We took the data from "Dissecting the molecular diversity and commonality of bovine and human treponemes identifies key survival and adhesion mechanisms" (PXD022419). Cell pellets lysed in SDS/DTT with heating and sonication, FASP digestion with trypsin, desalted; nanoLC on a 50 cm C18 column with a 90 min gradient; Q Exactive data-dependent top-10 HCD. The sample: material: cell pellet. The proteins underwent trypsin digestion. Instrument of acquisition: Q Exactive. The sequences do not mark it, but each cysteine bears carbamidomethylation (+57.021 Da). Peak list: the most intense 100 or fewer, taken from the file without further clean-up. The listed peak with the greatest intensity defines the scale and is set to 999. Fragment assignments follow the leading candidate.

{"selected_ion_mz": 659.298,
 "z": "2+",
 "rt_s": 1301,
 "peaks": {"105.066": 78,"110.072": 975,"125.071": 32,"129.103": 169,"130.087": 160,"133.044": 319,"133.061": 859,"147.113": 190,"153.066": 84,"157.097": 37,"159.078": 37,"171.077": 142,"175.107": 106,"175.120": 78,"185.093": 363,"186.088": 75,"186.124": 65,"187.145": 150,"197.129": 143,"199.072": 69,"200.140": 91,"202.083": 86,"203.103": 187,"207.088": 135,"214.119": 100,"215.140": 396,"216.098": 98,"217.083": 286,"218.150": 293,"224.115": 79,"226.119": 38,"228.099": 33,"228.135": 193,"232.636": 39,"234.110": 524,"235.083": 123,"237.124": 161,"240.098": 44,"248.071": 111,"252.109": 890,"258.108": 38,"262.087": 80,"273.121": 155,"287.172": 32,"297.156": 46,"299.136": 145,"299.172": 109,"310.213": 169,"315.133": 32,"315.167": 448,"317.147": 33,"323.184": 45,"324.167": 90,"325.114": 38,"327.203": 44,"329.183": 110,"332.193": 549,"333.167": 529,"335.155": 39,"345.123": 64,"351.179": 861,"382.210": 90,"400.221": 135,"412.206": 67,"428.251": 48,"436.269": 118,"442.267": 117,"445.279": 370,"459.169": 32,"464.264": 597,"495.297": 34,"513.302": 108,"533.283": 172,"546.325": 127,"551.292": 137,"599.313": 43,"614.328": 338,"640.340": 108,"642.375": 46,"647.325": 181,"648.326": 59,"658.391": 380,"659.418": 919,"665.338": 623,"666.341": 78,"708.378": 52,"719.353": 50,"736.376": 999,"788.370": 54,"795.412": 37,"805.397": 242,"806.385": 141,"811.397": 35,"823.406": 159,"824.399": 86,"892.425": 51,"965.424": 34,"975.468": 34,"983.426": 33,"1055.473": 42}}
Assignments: 133.061 y1 +N; 234.110 y2 +T; 335.155 y3 +T; 252.109 b2 +HN; 351.179 b3 +V; 464.264 b4 +I; 551.292 b5 +S; 665.338 b6 +N; 333.167 b6^2+; 736.376 b7 +A; 823.406 b8 +S; 412.206 b8^2+; 983.426 b9 +C; 216.098 y2-H2O; 217.083 y2-NH3; 317.147 y3-H2O; 235.083 b2-NH3; 533.283 b5-H2O; 647.325 b6-H2O; 324.167 b6-H2O^2+; 719.353 b7-NH3; 805.397 b8-H2O; 806.385 b8-NH3; 965.424 b9-H2O; 224.115 a2; 323.184 a3; 436.269 a4; 708.378 a7; 795.412 a8; 159.078 int(AS); 175.107 int(TT-CO); 185.093 int(TT-H2O); 186.088 int(NA); 186.124 int(NV-CO); 202.083 int(SN); 203.103 int(TT); 214.119 int(NV); 248.071 int(SC); 262.087 int(CT); 273.121 int(SNA); 297.156 int(ISN-H2O); 315.167 int(ISN); 327.203 int(NVI); 110.072 imm H; 133.044 imm C(cam); 648.326 b6-H2O iso1; 666.341 b6 iso1
Peptide: HNVISNASCTTN (confidence 99%)
Elemental formula: C51H84N18O21S; Calculated monoisotopic mass: 1316.5779 Da; Intensity explained: 61%; Measured neutral mass: 1316.581 Da; Peptide ends: one end was not made by the enzyme; Residues the ladder does not order: H1-N2